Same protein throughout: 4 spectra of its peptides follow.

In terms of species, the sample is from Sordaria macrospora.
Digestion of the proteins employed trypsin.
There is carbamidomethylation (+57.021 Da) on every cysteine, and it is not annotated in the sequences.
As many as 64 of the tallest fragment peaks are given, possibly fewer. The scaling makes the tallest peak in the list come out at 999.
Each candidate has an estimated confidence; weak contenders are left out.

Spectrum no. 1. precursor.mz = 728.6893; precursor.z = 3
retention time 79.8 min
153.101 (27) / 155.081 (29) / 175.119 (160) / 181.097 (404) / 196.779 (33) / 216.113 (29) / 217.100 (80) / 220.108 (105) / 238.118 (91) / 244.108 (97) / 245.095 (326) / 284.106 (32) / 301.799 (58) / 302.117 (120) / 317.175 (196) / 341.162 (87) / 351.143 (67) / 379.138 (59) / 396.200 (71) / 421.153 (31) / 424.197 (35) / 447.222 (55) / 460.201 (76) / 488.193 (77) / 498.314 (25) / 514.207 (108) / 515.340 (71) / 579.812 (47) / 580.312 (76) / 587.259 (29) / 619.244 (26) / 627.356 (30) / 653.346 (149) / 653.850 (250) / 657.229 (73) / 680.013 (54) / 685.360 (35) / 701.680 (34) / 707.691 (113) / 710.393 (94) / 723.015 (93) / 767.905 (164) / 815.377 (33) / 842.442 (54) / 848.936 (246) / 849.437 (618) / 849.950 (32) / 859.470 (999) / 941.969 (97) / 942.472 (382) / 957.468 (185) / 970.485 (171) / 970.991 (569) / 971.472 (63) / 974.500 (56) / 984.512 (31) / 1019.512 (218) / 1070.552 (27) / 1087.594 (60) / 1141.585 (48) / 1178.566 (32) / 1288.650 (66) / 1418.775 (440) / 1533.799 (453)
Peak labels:
| m/z | ion |
|---|---|
| 175.119 | y1 |
| 515.340 | y4 |
| 859.470 | y8 |
| 974.500 | y9 |
| 1087.594 | y10 |
| 579.812 | y11 2+ |
| 653.346 | y12 2+ |
| 1418.775 | y13 |
| 1533.799 | y14 |
| 848.936 | y15 2+ |
| 941.969 | y16 2+ |
| 970.485 | y17 2+ |
| 245.095 | b2 |
| 302.117 | b3 |
| 488.193 | b4 |
| 498.314 | y4-NH3 |
| 627.356 | y5-NH3 |
| 842.442 | y8-NH3 |
| 957.468 | y9-NH3 |
| 1070.552 | y10-NH3 |
| 1141.585 | y11-NH3 |
| 1288.650 | y12-NH3 |
| 181.097 | b2-CH4SO |
| 238.118 | b3-CH4SO |
| 284.106 | b3-H2O |
| 424.197 | b4-CH4SO |
| 587.259 | b5-CH4SO |
| 217.100 | a2 |
| 460.201 | a4 |
| 723.015 | precursor-NH3 3+ |
| 155.081 | internal-PG |
| 216.113 | internal-GW-CO |
| 244.108 | internal-GW |
| 341.162 | internal-PGW |
| 447.222 | internal-DIFA |
First choice: M[Oxidation]PGWYDIFAIDGSAEALRR (prob. 99%)

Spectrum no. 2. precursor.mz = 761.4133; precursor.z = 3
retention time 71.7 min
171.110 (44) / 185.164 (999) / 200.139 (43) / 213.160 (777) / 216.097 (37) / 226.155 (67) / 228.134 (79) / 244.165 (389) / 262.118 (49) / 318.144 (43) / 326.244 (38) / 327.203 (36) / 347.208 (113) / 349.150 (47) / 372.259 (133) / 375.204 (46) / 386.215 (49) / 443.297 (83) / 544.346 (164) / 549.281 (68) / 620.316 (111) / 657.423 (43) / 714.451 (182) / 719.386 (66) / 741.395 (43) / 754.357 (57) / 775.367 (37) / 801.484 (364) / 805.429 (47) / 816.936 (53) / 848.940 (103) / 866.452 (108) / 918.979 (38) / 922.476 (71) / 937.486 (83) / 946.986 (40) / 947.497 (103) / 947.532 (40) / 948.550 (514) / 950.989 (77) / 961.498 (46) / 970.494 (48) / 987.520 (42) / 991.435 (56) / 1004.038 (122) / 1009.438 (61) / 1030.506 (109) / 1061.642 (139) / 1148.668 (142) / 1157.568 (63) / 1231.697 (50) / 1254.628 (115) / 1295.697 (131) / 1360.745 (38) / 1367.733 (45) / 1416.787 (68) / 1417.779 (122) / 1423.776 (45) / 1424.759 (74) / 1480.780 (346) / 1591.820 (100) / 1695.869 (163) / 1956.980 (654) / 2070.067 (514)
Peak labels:
| m/z | ion |
|---|---|
| 244.165 | y2 |
| 372.259 | y3 |
| 443.297 | y4 |
| 544.346 | y5 |
| 657.423 | y6 |
| 714.451 | y7 |
| 801.484 | y8 |
| 948.550 | y9 |
| 1061.642 | y10 |
| 1148.668 | y11 |
| 1295.697 | y12 |
| 1480.780 | y15 |
| 1695.869 | y17 |
| 1956.980 | y20 |
| 2070.067 | y21 |
| 213.160 | b2 |
| 326.244 | b3 |
| 987.520 | b11 |
| 226.155 | y2-H2O |
| 1231.697 | y12-CH4SO |
| 1416.787 | y15-CH4SO |
| 1591.820 | y16-NH3 |
| 970.494 | b11-NH3 |
| 185.164 | a2 |
| 200.139 | internal-AK |
| 216.097 | internal-SQ |
| 228.134 | internal-IGG |
| 262.118 | internal-GGF |
| 327.203 | internal-VIGG |
| 349.150 | internal-GGFS |
| 375.204 | internal-IGGF |
First choice: IVIGGFSQGGAM[Oxidation]SLFSGLTAKPK (prob. 99%)
Probable co-eluting peptide: M[Oxidation]AKPYFIYPGYAFVAYPNR [z=3] - y3 386.215, y4 549.281, y5 620.316, y6 719.386, b6 754.357, y7 866.452, y8 937.486, b8 1030.506, y10 1157.568, y11 1254.628

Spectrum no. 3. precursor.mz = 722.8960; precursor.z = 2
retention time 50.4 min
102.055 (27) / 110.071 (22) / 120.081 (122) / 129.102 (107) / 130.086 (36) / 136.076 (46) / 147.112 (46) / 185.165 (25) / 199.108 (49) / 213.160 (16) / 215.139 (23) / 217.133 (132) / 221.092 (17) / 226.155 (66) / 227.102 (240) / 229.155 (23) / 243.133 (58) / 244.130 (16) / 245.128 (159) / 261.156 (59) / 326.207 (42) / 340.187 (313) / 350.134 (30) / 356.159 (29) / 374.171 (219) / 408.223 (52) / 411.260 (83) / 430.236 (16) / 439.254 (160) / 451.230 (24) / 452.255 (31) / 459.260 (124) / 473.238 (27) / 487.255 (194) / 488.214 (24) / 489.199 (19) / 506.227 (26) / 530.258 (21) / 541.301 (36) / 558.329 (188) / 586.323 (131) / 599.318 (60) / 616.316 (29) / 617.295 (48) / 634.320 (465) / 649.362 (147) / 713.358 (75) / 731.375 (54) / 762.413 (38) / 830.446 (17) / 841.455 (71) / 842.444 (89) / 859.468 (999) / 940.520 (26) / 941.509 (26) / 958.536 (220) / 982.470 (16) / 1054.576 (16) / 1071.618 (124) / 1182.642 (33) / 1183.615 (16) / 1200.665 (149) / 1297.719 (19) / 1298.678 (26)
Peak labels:
| m/z | ion |
|---|---|
| 147.112 | y1 |
| 261.156 | y2 |
| 408.223 | y3 |
| 634.320 | y5 |
| 762.413 | y6 |
| 859.468 | y7 |
| 430.236 | y7 2+ |
| 958.536 | y8 |
| 1071.618 | y9 |
| 1200.665 | y10 |
| 1297.719 | y11 |
| 649.362 | y11 2+ |
| 245.128 | b2 |
| 374.171 | b3 |
| 487.255 | b4 |
| 586.323 | b5 |
| 1298.678 | b11 |
| 129.102 | y1-H2O |
| 130.086 | y1-NH3 |
| 244.130 | y2-NH3 |
| 617.295 | y5-NH3 |
| 841.455 | y7-H2O |
| 842.444 | y7-NH3 |
| 940.520 | y8-H2O |
| 941.509 | y8-NH3 |
| 1182.642 | y10-H2O |
| 356.159 | b3-H2O |
| 217.133 | a2 |
| 459.260 | a4 |
| 558.329 | a5 |
| 185.165 | internal-LV-CO |
| 199.108 | internal-PE-CO |
| 213.160 | internal-LV |
| 215.139 | internal-EL-CO |
| 226.155 | internal-PK |
| 227.102 | internal-PE |
| 243.133 | internal-EL |
| 340.187 | internal-PEL |
| 439.254 | internal-PELV |
| 488.214 | internal-PEFN |
| 599.318 | internal-PKPEF |
| 713.358 | internal-PKPEFN |
| 102.055 | E immonium |
| 120.081 | F immonium |
First choice: FPELVPKPEFNK (prob. 99%)

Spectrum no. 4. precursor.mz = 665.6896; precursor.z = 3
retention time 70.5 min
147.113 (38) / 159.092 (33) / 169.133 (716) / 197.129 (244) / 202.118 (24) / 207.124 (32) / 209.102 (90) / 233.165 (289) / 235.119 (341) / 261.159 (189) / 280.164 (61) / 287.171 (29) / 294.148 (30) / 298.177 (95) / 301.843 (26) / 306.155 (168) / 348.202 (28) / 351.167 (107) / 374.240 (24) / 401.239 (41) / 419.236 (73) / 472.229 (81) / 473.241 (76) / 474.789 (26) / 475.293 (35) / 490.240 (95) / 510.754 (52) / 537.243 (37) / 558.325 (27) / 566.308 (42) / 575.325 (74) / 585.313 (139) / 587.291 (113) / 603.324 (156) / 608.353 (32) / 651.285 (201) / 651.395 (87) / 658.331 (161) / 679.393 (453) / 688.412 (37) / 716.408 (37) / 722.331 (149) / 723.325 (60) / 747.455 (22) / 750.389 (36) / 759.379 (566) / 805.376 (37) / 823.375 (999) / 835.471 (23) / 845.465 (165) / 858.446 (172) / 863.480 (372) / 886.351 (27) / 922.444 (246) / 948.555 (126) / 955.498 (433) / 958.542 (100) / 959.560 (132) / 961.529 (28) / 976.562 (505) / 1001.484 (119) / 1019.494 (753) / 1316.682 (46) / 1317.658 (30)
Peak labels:
| m/z | ion |
|---|---|
| 147.113 | y1 |
| 294.148 | y2 |
| 351.167 | y3 |
| 537.243 | y4 |
| 651.285 | y5 |
| 722.331 | y6 |
| 823.375 | y7 |
| 922.444 | y8 |
| 1019.494 | y9 |
| 1316.682 | y12 |
| 261.159 | b2 |
| 374.240 | b3 |
| 608.353 | b5 |
| 679.393 | b6 |
| 863.480 | b8 |
| 976.562 | b9 |
| 287.171 | y3-CH4SO |
| 587.291 | y5-CH4SO |
| 658.331 | y6-CH4SO |
| 759.379 | y7-CH4SO |
| 805.376 | y7-H2O |
| 858.446 | y8-CH4SO |
| 955.498 | y9-CH4SO |
| 1001.484 | y9-H2O |
| 845.465 | b8-H2O |
| 958.542 | b9-H2O |
| 233.165 | a2 |
| 651.395 | a6 |
| 169.133 | internal-PV-CO |
| 197.129 | internal-PV |
| 207.124 | internal-PH-CO |
| 209.102 | internal-HA |
| 235.119 | internal-PH |
| 280.164 | internal-PSI-H2O |
| 298.177 | internal-PSI |
| 306.155 | internal-PHA |
| 348.202 | internal-LPH |
| 419.236 | internal-LPHA |
| 490.240 | internal-PHAPS |
| 603.324 | internal-PHAPSI |
| 159.092 | W immonium |
First choice: FILPHAPSIPVTANWGM[Oxidation]K (prob. 99%)

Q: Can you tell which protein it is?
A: Acyl-protein thioesterase 1 (SMACR_05471, A0A8S8ZH91).

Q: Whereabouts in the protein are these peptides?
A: FILPHAPSIPVTANWGMK (53-70), MPGWYDIFAIDGSAEALRR (71-89), IVIGGFSQGGAMSLFSGLTAKPK (120-142), FPELVPKPEFNK (159-170).

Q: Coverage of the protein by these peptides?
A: 72 of its 241 residues (30%).